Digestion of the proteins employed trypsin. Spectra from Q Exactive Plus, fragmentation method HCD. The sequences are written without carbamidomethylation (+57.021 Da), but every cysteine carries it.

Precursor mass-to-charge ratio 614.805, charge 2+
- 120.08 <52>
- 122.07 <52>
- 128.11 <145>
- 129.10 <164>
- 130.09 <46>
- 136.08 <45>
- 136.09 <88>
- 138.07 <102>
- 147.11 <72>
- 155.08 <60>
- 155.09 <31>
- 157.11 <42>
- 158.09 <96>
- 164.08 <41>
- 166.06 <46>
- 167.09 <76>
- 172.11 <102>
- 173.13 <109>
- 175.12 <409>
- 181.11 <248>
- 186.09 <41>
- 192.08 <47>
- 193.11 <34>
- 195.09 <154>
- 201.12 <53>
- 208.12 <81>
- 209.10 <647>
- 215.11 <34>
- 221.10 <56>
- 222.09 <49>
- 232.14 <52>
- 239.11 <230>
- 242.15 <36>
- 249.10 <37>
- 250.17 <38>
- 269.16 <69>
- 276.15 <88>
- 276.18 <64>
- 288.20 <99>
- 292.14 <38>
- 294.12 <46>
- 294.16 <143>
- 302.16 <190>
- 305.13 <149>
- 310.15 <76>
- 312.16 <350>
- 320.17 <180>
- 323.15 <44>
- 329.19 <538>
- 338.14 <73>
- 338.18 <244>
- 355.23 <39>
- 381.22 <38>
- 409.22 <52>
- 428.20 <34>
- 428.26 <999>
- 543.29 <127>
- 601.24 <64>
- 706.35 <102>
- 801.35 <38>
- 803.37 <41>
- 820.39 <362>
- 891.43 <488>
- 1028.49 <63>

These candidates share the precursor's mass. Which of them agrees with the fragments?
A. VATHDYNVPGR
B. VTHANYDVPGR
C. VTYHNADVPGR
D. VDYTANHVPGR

Option: B; peptide: VTHANYDVPGR. Tally of matched b and y ions: 7 for A, 13 for B, 8 for C and 5 for D.

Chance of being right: 99%
Assignments: {"175.12": "y1", "232.14": "y2", "329.19": "y3", "428.26": "y4", "543.29": "y5", "706.35": "y6", "820.39": "y7", "891.43": "y8", "1028.49": "y9", "201.12": "b2", "338.18": "b3", "409.22": "b4", "801.35": "b7", "157.11": "y1-18", "158.09": "y1-17", "215.11": "y2-17", "312.16": "y3-17", "803.37": "y7-17", "320.17": "b3-18", "173.13": "a2", "381.22": "a4", "155.08": "int. PG", "181.11": "int. HA-28", "186.09": "int. AN", "209.10": "int. HA", "221.10": "int. TH-18", "239.11": "int. TH", "292.14": "int. THA-18", "310.15": "int. THA", "323.15": "int. HAN", "136.08": "Y immonium"}